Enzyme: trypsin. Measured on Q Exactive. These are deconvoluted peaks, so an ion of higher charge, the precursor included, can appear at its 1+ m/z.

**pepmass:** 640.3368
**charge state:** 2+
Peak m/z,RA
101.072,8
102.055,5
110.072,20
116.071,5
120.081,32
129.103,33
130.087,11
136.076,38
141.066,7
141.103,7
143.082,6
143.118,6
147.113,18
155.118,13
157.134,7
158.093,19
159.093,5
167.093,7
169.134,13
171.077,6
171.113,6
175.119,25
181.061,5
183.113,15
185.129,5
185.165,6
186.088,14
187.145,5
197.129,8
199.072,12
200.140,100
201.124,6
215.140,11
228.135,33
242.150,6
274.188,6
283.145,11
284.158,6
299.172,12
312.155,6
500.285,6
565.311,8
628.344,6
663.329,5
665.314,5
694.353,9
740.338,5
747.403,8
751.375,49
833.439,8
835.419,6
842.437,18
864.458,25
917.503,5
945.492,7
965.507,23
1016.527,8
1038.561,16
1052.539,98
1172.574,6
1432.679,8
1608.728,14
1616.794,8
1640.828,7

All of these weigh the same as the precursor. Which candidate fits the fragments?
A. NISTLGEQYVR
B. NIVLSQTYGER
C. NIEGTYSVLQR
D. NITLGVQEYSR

A, peptide NISTLGEQYVR. How many b and y ions does each candidate match? 9 for A, 3 for B, 3 for C and 3 for D.

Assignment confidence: very strong, 99%
Annotation: {"101.072": "imm. Q", "102.055": "imm. E", "136.076": "imm. Y", "143.118": "internal-LG-CO", "158.093": "y_1-NH3+", "171.113": "internal-LG", "175.119": "y_1+", "183.113": "internal-IS-H2O", "187.145": "internal-TL-CO", "197.129": "internal-TL-H2O", "200.140": "a_2+", "201.124": "internal-IS", "215.140": "internal-TL", "228.135": "b_2+", "274.188": "y_2+", "565.311": "y_4+", "694.353": "y_5+", "751.375": "y_6+", "864.458": "y_7+", "965.507": "y_8+", "1052.539": "y_9+"}